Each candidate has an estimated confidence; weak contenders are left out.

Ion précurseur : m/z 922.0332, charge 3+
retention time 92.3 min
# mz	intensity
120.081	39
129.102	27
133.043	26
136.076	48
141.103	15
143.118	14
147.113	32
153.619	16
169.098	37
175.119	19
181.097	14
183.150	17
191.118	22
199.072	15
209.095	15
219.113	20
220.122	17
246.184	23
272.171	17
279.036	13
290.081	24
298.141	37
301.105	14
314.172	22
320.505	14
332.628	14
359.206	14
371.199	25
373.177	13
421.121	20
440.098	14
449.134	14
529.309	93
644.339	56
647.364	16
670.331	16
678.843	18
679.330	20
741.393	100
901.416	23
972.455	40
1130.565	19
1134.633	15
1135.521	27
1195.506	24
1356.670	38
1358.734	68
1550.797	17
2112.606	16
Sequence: EAIMC(+57.02)C(+57.02)QC(+57.02)GVC(+57.02)EMYAC(+57.02)PN(+0.98)GLSPR
ID confidence: strong, 90%
Not ruled out: none close
Modifications: carbamidomethylation on C5, carbamidomethylation on C6, carbamidomethylation on C8, carbamidomethylation on C11, carbamidomethylation on C16 and deamidation on N18
Precursor mass error: +2.4 ppm
Explained intensity: 41%
Bond coverage: 10 of 22
Observed mass: 2763.078 Da
Order not shown by the fragments: E1-I3, M4-M13, G19-L20
Assigned peaks: 133.043 [imm(C(cam))]; 136.076 [imm(Y)]; 175.119 [y1]; 272.171 [y2]; 314.172 [b3]; 359.206 [y3]; 371.199 [y7^2]; 421.121 [internal C(+57.02)EM]; 529.309 [y5]; 644.339 [y6]; 741.393 [y7]; 901.416 [y8]; 972.455 [y9]; 1135.521 [y10]

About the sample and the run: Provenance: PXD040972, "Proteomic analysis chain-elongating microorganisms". Recorded for this sample: organism: Clostridium kluyveri-dominated enrichment culture; material: cell pellet; medium: mineral medium. Protein cleavage by trypsin. MS instrument: Q Exactive | fragmentation: HCD.